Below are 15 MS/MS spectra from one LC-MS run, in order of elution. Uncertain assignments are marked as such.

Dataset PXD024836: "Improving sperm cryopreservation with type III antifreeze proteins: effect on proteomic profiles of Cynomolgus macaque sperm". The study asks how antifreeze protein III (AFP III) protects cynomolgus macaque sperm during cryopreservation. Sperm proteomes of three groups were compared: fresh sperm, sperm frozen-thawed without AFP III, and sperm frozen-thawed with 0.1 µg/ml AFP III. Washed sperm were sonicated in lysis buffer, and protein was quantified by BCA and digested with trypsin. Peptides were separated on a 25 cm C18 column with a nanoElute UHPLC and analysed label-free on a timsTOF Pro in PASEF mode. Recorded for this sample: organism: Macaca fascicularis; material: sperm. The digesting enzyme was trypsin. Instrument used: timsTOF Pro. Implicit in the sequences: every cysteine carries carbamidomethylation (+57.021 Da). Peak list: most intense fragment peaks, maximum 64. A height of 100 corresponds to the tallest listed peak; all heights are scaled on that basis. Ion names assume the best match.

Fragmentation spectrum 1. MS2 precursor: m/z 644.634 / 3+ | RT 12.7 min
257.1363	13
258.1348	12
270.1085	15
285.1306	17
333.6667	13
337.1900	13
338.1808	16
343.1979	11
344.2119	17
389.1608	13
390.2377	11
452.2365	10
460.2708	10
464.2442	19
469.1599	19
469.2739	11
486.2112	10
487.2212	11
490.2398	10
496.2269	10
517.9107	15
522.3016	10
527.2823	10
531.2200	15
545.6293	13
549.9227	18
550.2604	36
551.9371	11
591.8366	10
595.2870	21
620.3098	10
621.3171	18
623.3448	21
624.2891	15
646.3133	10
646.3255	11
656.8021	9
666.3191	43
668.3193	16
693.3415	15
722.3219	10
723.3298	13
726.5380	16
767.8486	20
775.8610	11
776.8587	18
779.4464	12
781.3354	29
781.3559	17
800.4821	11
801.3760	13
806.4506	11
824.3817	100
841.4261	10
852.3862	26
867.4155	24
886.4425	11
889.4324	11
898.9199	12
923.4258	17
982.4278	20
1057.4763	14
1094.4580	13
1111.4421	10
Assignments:
  595.2870 y5
  666.3191 y6 +A
  333.6667 y6++
  781.3559 y7 +D
  852.3862 y8 +A
  923.4258 y9 +A
  775.8610 y16++
  824.3817 y17++ +P
  549.9227 y17+++
  285.1306 b2 +HF
  621.3171 b6
  496.2269 b10-H2O++
  257.1363 a2
  389.1608 internal ATDT
Ranking: {"HFPPAAATDTAADAHDPAR": "90%"}
PTMs: none; Formula: C83H122N26O28; Residues the ladder does not order: H1-F2, P4-A6, A7-T10, H15-R19

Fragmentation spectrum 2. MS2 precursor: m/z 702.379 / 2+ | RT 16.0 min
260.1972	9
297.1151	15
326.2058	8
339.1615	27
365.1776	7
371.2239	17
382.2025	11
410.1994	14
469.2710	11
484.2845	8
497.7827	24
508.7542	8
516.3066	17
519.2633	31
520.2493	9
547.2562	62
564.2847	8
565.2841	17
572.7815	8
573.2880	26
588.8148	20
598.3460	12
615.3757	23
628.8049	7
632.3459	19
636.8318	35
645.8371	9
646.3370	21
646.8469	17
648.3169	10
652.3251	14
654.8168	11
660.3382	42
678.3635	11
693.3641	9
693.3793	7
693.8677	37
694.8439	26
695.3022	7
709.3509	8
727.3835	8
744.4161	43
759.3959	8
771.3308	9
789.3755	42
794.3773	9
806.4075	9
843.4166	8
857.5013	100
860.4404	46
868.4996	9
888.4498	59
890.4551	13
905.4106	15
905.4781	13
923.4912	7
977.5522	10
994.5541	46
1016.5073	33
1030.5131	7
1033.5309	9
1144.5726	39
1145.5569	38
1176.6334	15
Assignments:
  260.1972 y2 +LK
  516.3066 y4 +QQ
  615.3757 y5 +V
  744.4161 y6 +E
  857.5013 y7 +L
  994.5541 y8 +H
  497.7827 y8++
  1176.6334 y10 +Q(-17.03)A
  588.8148 y10++
  645.8371 y11++ +N
  339.1615 b3 +LNQ(-17.03)
  410.1994 b4 +A
  547.2562 b5 +H
  660.3382 b6 +L
  789.3755 b7 +E
  888.4498 b8 +V
  1016.5073 b9 +Q
  508.7542 b9++
  1144.5726 b10 +Q
  572.7815 b10++
  371.2239 y3-NH3
  598.3460 y5-NH3
  727.3835 y6-NH3
  636.8318 y11-H2O++
  382.2025 a4
  519.2633 a5
  632.3459 a6
  693.3793 parent-H2O++
  693.8677 parent-NH3++
  297.1151 internal NQ(-17.03)A
  469.2710 internal VQQL
Ranking: {"LNQ(-17.03)AHLEVQQLK": "70%", "another sequence or form": "30%"}

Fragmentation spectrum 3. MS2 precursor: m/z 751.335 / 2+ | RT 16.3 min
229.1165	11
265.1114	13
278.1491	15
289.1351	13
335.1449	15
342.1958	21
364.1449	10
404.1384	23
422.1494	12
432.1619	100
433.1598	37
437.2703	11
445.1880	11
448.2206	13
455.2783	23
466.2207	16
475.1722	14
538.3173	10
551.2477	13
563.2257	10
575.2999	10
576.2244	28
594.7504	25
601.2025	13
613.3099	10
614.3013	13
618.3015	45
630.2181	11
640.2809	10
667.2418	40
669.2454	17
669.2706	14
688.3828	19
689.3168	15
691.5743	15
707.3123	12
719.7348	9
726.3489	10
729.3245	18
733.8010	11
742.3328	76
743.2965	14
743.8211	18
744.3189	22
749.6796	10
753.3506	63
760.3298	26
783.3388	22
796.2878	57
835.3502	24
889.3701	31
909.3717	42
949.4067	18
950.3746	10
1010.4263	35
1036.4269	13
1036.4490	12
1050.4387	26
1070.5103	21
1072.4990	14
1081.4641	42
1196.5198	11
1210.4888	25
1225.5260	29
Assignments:
  278.1491 y2 +MK
  466.2207 y4 +ST
  742.3328 y6 +EF
  1070.5103 y9 +QSL
  432.1619 b3 +CRN(+0.98)
  760.3298 b6 +QSL
  889.3701 b7 +E
  445.1880 b7++
  1036.4490 b8 +F
  448.2206 y4-H2O
  630.2181 b5-NH3
  743.2965 b6-NH3
  669.2706 b11-H2O++
  289.1351 a2
  364.1449 internal EFS
Ranking: {"CRN(+0.98)QSLEFSTMK": "50%", "another sequence or form": "50%"}

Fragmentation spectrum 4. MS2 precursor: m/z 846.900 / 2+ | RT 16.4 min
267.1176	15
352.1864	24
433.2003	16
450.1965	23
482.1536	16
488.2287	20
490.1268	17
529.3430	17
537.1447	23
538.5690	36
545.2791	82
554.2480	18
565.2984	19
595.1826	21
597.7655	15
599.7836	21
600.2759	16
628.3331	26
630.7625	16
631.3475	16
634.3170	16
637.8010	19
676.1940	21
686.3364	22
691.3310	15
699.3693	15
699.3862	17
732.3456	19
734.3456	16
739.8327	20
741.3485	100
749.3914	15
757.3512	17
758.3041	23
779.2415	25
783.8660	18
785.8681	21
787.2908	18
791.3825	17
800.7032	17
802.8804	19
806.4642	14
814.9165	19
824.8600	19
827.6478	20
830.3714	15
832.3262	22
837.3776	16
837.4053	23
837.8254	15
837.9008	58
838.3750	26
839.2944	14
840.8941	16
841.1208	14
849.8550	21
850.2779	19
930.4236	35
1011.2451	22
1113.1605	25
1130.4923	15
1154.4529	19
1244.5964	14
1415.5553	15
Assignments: -
Ranking: unidentified

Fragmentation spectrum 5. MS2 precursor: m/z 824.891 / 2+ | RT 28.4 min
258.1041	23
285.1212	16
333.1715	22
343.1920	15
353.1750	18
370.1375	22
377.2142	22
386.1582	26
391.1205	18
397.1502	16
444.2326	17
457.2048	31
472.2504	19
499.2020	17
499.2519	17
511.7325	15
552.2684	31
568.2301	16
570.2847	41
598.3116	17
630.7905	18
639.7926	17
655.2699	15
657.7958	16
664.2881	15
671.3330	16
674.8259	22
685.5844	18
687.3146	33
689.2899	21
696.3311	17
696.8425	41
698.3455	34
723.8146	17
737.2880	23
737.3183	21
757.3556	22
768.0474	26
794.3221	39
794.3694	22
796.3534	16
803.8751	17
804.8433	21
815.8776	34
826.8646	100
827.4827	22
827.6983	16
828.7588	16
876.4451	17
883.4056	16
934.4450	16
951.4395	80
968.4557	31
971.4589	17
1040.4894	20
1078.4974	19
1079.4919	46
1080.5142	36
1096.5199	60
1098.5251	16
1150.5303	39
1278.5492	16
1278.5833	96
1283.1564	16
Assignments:
  951.4395 y9
  511.7325 y10++ +A
  1079.4919 y11 +G
  1150.5303 y12 +A
  1278.5833 y13 +Q
  639.7926 y13++
  696.3311 y14++ +L
  258.1041 b3 +ADA
  499.2519 b5 +LQ
  570.2847 b6 +A
  698.3455 b8 +GA
  630.7905 y13-H2O++
  353.1750 b4-H2O
  552.2684 b6-H2O
  815.8776 parent-H2O++
Ranking: {"ADALQAGASQ(-17.03)FETSAAK": "25%", "another sequence or form": "75%"}

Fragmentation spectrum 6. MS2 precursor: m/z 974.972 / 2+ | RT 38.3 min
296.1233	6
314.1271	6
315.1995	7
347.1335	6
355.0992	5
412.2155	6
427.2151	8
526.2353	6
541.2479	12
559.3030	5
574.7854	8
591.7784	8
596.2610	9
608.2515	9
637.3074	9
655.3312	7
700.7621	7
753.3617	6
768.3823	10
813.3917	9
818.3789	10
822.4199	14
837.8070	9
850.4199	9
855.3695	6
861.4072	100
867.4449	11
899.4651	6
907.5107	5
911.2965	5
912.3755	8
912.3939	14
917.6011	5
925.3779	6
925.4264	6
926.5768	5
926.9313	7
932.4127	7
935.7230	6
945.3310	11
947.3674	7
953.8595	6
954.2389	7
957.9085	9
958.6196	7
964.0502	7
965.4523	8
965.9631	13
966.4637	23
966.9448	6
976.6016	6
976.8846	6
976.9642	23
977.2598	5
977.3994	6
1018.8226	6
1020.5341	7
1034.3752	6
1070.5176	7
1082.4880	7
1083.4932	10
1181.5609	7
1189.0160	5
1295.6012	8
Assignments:
  912.3939 y7
  1082.4880 y9 +GL
  1181.5609 y10 +V
  1295.6012 y12 +GG
  861.4072 y16++
  412.2155 b4
  541.2479 b5 +E
  768.3823 b8 +LGG
  867.4449 b9 +V
  637.3074 b6-NH3
  850.4199 b9-NH3
  1020.5341 b11-NH3
  965.9631 parent-H2O++
  966.4637 parent-NH3++
  427.2151 internal PSEL
Ranking: {"QVPSELGGVGLCNTQYAR": "90%"}
PTMs: only the fixed ones; Formula: C82H133N25O28S; Residues the ladder does not order: Q1-V2, P3-S4, G10-L11, C12-R18

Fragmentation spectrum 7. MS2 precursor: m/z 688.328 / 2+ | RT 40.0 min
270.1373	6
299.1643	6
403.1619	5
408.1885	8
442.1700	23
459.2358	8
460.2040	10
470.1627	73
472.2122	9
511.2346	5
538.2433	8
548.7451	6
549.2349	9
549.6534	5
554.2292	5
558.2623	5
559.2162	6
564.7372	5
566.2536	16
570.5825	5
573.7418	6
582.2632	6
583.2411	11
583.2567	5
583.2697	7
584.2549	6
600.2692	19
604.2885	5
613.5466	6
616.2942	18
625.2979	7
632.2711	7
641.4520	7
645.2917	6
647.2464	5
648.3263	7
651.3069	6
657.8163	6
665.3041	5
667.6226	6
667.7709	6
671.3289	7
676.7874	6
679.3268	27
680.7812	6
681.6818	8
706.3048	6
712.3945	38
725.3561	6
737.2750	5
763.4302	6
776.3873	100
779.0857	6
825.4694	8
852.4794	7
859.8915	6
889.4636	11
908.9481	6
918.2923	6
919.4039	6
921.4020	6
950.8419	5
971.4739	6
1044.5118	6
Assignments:
  408.1885 y3 +M(+15.99)NK
  566.2536 y5 +SA
  776.3873 y7 +PI
  889.4636 y8 +L
  600.2692 b5
  712.3945 y7-CH4SO
  825.4694 y8-CH4SO
  470.1627 b4-NH3
  582.2632 b5-H2O
  583.2411 b5-NH3
  679.3268 parent-H2O++
  472.2122 internal N(+0.98)GWL
Ranking: {"QN(+0.98)GWLPISAM(+15.99)NK": "50%", "another sequence or form": "50%"}

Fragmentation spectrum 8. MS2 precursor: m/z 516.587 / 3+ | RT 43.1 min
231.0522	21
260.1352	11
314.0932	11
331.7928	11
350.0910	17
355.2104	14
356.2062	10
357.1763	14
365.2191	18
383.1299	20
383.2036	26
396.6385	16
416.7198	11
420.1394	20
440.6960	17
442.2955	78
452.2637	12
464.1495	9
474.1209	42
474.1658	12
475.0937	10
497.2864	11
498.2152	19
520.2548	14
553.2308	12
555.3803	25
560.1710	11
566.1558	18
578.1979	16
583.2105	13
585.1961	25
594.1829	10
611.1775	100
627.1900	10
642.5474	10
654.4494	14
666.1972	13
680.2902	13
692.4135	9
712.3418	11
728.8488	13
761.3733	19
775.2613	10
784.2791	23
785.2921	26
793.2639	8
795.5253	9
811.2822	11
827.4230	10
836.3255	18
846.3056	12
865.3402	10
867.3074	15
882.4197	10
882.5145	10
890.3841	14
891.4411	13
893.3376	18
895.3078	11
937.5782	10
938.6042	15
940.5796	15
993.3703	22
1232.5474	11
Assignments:
  442.2955 y4
  555.3803 y5 +L
  654.4494 y6 +V
  937.5782 y8 +PW
  314.0932 b3 +T(-18.01)DD
  474.1209 b4 +C
  611.1775 b5 +H
  993.3703 b8 +PWV
  383.2036 internal PWV
  520.2548 internal HPWV
Ranking: {"T(-18.01)DDCHPWVLPVVK": "35%", "TD(-18.01)DCHPWVLPVVK": "25%", "TDD(-18.01)CHPWVLPVVK": "25%"}

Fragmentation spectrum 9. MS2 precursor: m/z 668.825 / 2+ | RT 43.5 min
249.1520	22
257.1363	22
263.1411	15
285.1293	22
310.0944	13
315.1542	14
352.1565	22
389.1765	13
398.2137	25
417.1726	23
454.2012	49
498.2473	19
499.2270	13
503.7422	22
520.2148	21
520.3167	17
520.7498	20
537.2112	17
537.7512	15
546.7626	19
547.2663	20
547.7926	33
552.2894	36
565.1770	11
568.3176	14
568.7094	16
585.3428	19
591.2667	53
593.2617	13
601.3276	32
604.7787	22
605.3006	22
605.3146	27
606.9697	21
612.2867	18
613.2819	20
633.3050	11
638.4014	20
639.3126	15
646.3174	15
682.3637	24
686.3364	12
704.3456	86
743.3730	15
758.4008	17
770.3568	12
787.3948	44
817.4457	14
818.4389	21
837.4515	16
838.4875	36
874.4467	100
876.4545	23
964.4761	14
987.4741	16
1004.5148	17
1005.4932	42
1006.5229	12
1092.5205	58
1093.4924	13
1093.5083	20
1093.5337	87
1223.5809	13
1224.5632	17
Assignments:
  454.2012 y3 +FCK
  591.2667 y4 +H
  704.3456 y5 +L
  817.4457 y6 +L
  874.4467 y7 +G
  1005.4932 y8 +M
  1092.5205 y9 +S
  546.7626 y9++
  1223.5809 y10 +M
  612.2867 y10++
  520.2148 b5
  633.3050 b6 +L
  537.7512 y9-H2O++
  605.3146 a6
  398.2137 internal LHF
  547.2663 y9++ 13C
Ranking: {"IMSMGLLHFCK": "99%"}
PTMs: only the fixed ones; Formula: C59H97N15O14S3; Residues the ladder does not order: F9-K11

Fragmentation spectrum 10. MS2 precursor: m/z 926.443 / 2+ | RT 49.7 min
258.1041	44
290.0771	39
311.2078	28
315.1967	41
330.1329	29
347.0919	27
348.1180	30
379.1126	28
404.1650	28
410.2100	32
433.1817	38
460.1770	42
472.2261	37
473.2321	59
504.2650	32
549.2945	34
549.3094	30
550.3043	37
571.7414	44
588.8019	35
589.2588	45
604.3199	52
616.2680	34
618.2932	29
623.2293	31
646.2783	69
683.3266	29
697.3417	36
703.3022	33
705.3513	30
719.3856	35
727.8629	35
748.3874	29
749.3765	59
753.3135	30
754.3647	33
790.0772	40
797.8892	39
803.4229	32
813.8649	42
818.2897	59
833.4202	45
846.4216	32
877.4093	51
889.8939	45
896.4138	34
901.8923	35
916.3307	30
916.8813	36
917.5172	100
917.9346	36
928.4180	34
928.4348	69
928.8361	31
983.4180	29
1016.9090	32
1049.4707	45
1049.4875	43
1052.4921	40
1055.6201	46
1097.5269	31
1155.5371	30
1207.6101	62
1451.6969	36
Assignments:
  549.3094 y4
  917.5172 y8
  846.4216 y16++
  290.0771 b2 +CE
  460.1770 b4 +LG
  646.2783 b6 +SV
  803.4229 y7-NH3
  917.9346 parent-NH3++
Ranking: {"CELGSVN(+0.98)SSPATVINFR": "25%", "CELGSVNSSPATVINFR selected as M+1": "20%", "M(+15.99)LPMTSSRTREWGQR": "20%", "another sequence or form": "35%"}

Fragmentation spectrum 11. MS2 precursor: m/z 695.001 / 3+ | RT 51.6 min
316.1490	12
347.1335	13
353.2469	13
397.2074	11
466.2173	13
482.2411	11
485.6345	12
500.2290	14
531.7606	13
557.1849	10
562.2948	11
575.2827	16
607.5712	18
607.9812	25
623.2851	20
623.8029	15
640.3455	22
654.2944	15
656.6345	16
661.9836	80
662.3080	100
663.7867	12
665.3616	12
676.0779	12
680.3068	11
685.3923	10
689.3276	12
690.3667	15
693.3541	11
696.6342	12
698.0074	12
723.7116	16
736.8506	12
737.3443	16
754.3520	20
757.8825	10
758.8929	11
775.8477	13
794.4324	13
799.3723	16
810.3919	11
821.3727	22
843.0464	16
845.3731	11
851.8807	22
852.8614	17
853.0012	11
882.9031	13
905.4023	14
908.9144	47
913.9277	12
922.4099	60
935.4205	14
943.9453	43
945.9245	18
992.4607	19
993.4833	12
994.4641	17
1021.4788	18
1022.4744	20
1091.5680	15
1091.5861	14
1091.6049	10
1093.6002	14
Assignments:
  821.3727 y6
  922.4099 y7 +T
  1021.4788 y8 +V
  623.2851 y10++ +SH
  680.3068 y11++ +N
  736.8506 y12++ +L
  851.8807 y14++ +DD
  943.9453 y16++ +AL
  992.4607 y17++ +P
  531.7606 b10++
  935.4205 y16-NH3++
  945.9245 b17-H2O++
  689.3276 parent-NH3+++
  347.1335 internal CSV
  397.2074 internal PALD
  1022.4744 y8 13C
Ranking: {"VPALDDLNSHVTCSVYHR": "99%"}
PTMs: only the fixed ones; Formula: C89H139N27O29S; Residues the ladder does not order: A3-L4, S9-H10, C13-R18

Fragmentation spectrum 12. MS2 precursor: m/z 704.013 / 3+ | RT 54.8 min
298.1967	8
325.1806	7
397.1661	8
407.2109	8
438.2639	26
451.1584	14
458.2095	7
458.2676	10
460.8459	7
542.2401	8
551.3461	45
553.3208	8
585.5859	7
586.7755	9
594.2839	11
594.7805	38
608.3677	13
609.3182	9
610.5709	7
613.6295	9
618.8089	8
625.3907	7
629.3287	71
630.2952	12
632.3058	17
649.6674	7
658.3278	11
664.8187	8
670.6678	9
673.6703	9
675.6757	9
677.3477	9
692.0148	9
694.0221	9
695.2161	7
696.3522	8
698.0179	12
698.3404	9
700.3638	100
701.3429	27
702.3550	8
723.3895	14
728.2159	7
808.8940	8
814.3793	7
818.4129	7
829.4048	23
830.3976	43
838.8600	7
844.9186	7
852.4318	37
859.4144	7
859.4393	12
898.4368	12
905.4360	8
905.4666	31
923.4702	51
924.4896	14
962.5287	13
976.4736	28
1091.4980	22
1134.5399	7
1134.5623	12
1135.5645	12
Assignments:
  629.3287 y6
  700.3638 y7 +A
  829.4048 y8 +E
  976.4736 y9 +F
  594.2839 y11++ +PN
  325.1806 b4
  438.2639 b5 +L
  551.3461 b6 +L
  608.3677 b7 +G
  723.3895 b8 +D
  852.4318 b9 +E
  923.4702 b10 +A
  1134.5623 b12 +PN
  905.4666 b10-H2O
  698.0179 parent-H2O+++
  698.3404 parent-NH3+++
  1135.5645 b12 13C
Ranking: {"PGGLLLGDEAPNFEANT(-18.01)TVGR": "45%", "PGGLLLGDEAPNFEANTT(-18.01)VGR": "45%", "another sequence or form": "10%"}

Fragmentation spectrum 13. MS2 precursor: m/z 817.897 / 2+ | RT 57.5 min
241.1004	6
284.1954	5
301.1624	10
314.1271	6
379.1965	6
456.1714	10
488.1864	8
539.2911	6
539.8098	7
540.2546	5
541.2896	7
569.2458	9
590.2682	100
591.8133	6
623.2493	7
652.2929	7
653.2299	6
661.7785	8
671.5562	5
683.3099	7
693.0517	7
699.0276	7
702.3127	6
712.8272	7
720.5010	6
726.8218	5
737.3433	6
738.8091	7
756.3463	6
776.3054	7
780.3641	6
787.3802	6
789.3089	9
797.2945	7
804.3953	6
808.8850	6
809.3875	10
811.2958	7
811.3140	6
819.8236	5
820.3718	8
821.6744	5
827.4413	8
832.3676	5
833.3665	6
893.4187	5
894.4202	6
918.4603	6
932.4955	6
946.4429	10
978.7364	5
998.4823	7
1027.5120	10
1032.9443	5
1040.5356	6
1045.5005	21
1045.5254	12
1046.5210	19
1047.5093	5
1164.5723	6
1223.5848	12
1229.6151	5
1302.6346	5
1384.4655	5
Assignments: -
Ranking: unknown

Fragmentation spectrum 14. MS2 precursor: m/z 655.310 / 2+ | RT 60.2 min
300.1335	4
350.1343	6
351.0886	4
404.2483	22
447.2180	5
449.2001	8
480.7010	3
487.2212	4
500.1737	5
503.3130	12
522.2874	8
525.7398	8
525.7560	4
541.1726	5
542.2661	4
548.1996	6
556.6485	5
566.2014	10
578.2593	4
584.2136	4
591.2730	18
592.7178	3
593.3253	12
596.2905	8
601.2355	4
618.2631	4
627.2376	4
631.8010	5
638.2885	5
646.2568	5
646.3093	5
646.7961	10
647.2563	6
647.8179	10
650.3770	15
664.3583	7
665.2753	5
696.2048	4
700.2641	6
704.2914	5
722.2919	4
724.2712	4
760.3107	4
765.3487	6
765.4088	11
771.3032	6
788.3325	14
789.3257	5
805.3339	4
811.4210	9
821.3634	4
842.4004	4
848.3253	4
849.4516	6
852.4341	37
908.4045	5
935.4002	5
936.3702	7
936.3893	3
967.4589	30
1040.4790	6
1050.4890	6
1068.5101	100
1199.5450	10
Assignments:
  522.2874 y4
  593.3253 y5 +A
  664.3583 y6 +A
  811.4210 y7 +F
  646.2568 b6
  788.3325 b8 +AA
  935.4002 b9 +F
  700.2641 b7-NH3
  771.3032 b8-NH3
  618.2631 a6
  646.3093 parent-H2O++
  646.7961 parent-NH3++
Ranking: {"GVMD(-18.01)NFAAFVEK": "25%", "another sequence or form": "75%"}

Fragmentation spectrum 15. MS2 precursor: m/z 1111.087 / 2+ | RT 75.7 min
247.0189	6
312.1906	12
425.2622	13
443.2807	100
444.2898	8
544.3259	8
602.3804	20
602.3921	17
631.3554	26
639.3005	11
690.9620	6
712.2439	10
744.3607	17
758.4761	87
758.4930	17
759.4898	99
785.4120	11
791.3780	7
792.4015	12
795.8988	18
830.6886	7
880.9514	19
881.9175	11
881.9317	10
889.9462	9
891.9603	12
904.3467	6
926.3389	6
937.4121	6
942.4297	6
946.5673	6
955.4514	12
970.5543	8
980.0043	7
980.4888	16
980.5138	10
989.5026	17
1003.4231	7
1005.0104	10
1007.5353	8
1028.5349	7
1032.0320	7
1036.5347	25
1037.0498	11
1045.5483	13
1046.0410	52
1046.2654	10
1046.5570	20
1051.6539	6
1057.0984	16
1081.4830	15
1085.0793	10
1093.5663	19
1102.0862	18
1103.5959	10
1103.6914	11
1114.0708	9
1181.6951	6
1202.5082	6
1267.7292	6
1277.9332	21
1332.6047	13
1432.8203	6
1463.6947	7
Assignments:
  443.2807 y4
  544.3259 y5 +T
  631.3554 y6 +S
  791.3780 y7 +C
  1463.6947 y13
  1005.0104 y17++
  602.3921 b5
  758.4930 b6 +R
  1051.6539 b9 +PPV
  1267.7292 b11 +ES
  795.8988 b13++ +YC
  889.9462 b15++ +ST
  1045.5483 b18++ +PTL
  1046.0410 y18-NH3++
  880.9514 b15-H2O++
  980.0043 b17-H2O++
  980.4888 b17-NH3++
  1036.5347 b18-H2O++
  1102.0862 parent-H2O++
  312.1906 internal PTL
  980.5138 b17-H2O++ 13C
Ranking: {"LVYLLRPPVESYCSTPTLL": "99%"}
PTMs: only the fixed ones; Formula: C103H165N23O29S; Residues the ladder does not order: L1-V2, Y3-L5, P7-V9, E10-S11, P16-L18